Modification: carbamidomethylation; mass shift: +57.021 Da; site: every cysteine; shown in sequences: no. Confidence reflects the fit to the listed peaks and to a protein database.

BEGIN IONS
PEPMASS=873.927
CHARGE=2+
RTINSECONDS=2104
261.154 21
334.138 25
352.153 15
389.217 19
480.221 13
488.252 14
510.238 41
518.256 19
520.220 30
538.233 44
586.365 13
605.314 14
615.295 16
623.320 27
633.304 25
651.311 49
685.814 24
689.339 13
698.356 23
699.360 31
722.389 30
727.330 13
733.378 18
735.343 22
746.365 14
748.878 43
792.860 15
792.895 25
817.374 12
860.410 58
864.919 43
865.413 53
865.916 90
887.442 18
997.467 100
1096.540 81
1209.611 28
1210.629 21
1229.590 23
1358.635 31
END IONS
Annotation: no ion series assigned
Suggested sequence: no reliable match

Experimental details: Taxon: Adineta vaga. Protein digestion was performed with trypsin. What were the spectra measured on? timsTOF Pro.